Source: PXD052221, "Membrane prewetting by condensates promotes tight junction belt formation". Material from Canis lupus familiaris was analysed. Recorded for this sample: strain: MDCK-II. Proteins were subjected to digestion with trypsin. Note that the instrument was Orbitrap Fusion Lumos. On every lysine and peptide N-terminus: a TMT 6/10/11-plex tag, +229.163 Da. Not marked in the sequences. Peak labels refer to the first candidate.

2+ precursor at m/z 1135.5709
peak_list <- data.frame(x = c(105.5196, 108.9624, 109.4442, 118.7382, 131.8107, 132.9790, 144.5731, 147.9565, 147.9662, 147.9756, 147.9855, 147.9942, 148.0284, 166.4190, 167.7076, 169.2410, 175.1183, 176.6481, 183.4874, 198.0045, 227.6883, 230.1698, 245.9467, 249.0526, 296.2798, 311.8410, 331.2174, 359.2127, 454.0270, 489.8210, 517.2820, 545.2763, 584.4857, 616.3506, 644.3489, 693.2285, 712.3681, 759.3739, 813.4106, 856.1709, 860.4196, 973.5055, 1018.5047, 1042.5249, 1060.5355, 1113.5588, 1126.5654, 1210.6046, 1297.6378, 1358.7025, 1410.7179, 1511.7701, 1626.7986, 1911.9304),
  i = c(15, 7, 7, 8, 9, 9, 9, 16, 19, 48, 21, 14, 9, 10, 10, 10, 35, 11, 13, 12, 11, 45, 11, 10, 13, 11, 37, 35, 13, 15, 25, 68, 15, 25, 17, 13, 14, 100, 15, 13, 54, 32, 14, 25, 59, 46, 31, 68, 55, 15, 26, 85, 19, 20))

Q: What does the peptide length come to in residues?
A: It has 19 residues.

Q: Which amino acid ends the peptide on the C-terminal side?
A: Arginine [R].

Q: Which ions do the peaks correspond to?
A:
m/z 175.12: y1 +R
m/z 712.37: y6
m/z 813.41: y7 +T
m/z 1113.56: y10 +TQA
m/z 1210.60: y11 +P
m/z 1297.64: y12 +S
m/z 1410.72: y13 +L
m/z 1511.77: y14 +T
m/z 1626.80: y15 +D
m/z 1911.93: y18 +GEV
m/z 359.21: b1 +E
m/z 545.28: b3 +GE
m/z 644.35: b4 +V
m/z 759.37: b5 +D
m/z 860.42: b6 +T
m/z 973.51: b7 +L
m/z 1060.54: b8 +S
m/z 1042.52: b8-H2O
m/z 331.22: a1
m/z 517.28: a3
m/z 616.35: a4
m/z 1126.57: p-H2O++
m/z 230.17: cleaved tag

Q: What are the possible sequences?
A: EGEVDTLSPTQATYSSSLR
Reliability: 0.99

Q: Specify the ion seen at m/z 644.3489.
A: m/z 644.3489: b4, the first 4 residues (EGEV), charge 1+.